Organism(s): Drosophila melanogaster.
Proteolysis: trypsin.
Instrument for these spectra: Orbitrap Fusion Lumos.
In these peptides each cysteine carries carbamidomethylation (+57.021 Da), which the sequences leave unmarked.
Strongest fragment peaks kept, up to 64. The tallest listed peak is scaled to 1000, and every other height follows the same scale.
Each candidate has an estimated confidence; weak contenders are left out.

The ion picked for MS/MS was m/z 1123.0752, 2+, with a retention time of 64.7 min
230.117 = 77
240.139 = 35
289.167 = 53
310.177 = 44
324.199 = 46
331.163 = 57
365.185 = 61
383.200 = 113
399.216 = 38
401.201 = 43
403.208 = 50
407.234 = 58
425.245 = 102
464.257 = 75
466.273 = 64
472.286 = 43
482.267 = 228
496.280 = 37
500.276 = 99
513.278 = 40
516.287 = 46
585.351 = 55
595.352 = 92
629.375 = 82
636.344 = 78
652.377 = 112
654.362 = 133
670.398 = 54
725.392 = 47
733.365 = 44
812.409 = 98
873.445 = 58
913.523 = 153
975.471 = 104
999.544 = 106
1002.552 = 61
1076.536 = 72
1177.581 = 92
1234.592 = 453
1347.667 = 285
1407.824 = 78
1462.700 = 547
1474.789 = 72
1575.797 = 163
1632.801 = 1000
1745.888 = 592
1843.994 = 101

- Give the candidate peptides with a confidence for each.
  ELGTVIGIDLGTTYSCVGVYK, probability 0.99

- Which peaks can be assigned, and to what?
  y2 (310.177), y4 (466.273), y7 (812.409), y8 (975.471), y9 (1076.536), y10 (1177.581), y11 (1234.592), y12 (1347.667), y13 (1462.700), y14 (1575.797), y15 (1632.801), y16 (1745.888), y16^2 (873.445), b4 (401.201), b5 (500.276), b4-H2O (383.200), b5-H2O (482.267), b6-H2O (595.352), b7-H2O (652.377)

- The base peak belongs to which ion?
  You are looking at y15 at m/z 1632.801, which corresponds to the last 15 residues (GIDLGTTYSCVGVYK), charge 1+.

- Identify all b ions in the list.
  b4 and b5.